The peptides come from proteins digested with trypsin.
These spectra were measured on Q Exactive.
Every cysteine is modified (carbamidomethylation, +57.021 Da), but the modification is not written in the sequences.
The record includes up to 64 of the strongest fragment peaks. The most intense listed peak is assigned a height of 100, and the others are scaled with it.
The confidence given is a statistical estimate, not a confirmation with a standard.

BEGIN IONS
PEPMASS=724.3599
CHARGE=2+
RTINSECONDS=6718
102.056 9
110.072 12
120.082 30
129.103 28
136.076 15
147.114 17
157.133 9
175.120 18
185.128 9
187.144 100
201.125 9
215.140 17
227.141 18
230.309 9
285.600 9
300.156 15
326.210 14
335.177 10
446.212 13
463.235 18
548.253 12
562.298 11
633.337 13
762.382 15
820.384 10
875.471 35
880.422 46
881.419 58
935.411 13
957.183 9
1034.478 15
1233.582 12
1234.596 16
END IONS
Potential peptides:
1) TLDNELEAVQGMK, 0.99
Modifications: none
Molecular formula: C60H102N16O23S
Cleavages seen: 8 of 12
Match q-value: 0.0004
Assigned peaks:
187.14 → a2
875.47 → y8
129.10 → y1-H2O
463.24 → y4
215.14 → b2
147.11 → y1
300.16 → int EAV
762.38 → y7
633.34 → y6
446.21 → y4-NH3
1233.58 → y11
562.30 → y5
335.18 → y3
102.06 → Imm-E